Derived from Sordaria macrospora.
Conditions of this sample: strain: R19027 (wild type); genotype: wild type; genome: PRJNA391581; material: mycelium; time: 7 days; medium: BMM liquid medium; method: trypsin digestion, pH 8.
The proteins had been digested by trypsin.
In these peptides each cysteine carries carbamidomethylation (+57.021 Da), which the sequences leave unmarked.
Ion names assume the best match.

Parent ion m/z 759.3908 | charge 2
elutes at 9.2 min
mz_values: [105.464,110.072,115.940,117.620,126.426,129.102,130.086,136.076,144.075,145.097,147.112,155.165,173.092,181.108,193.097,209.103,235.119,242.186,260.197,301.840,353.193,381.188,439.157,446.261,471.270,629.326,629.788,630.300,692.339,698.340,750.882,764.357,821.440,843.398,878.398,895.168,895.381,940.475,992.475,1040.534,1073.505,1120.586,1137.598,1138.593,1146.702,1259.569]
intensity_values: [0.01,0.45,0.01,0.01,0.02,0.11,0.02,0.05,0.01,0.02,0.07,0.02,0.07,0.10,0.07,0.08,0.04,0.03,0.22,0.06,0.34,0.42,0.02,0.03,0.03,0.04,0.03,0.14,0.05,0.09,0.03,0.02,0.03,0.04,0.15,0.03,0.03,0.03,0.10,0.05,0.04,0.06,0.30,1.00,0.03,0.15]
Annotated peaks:
- 147.11: y1
- 260.20: y2
- 446.26: y4
- 698.34: y6
- 1040.53: y9
- 1137.60: y10
- 173.09: b2
- 381.19: b4
- 629.79: b12^2
- 129.10: y1-H2O
- 130.09: y1-NH3
- 242.19: y2-H2O
- 145.10: a2
- 353.19: a4
- 750.88: parent-NH3^2
- 181.11: int AH-CO
- 209.10: int AH
- 235.12: int HP
- 439.16: int HDAD
- 692.34: int PTLQHD
- 110.07: Imm-H
Likeliest peptide: TAAHPTLQHDADLK (0.99)
Molecular formula: C65H104N20O22; Cleavages seen: 7 of 13; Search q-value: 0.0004; Source protein: PX domain-containing protein (SMACR_04449, A0A8S8ZUJ2); Taxon: Sordaria macrospora